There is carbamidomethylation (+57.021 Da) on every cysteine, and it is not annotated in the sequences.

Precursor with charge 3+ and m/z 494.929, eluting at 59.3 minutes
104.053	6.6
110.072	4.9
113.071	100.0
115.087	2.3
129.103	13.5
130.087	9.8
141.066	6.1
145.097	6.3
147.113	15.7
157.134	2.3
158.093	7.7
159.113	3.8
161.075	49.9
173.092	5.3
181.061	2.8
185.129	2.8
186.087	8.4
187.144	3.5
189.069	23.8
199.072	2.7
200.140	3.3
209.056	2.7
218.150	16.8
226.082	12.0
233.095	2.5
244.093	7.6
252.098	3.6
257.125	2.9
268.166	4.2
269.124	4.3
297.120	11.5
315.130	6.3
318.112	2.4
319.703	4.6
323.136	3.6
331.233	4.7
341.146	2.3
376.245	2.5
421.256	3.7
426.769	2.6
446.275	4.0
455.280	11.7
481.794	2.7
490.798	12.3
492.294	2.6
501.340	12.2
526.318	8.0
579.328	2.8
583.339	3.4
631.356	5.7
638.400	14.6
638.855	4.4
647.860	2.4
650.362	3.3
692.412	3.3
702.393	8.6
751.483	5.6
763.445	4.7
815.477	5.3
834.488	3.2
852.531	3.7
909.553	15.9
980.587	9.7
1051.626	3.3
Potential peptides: {"GMENAAGTLHGLIAK": "secure"}
Elemental formula: C63H107N19O20S
Calculated monoisotopic mass: 1481.7660 Da
Share of listed intensity explained: 64%
Bond coverage: 12 of 14
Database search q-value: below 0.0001
Protein: Aconitase (Pden_4567, A1BAT6)
Organism: Paracoccus denitrificans
Order not fixed by the main ion series: G1-M2, G11-L12
Peak labels: 147.11 y1 +K, 218.15 y2 +A, 331.23 y3 +I, 501.34 y5 +GL, 638.40 y6 +H, 319.70 y6^2, 751.48 y7 +L, 376.25 y7^2, 852.53 y8 +T, 426.77 y8^2, 909.55 y9 +G, 455.28 y9^2, 980.59 y10 +A, 490.80 y10^2, 1051.63 y11 +A, 526.32 y11^2, 583.34 y12^2 +N, 647.86 y13^2 +E, 189.07 b2 +GM, 318.11 b3 +E, 129.10 y1-18, 130.09 y1-17, 200.14 y2-18, 446.28 y9-18^2, 481.79 y10-18^2, 638.86 y13-18^2, 161.08 a2, 157.13 internal IA-28, 158.09 internal NA-28, 185.13 internal IA, 186.09 internal NA, 226.08 internal EN-18, 244.09 internal EN, 257.13 internal NAA, 297.12 internal ENA-18, 315.13 internal ENA, 421.26 internal LHGL, 104.05 imm. M, 110.07 imm. H

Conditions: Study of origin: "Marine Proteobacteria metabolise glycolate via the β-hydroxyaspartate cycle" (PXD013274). The sample under study is from Paracoccus denitrificans PD1222. Digest: trypsin. The measurements were made on Q Exactive.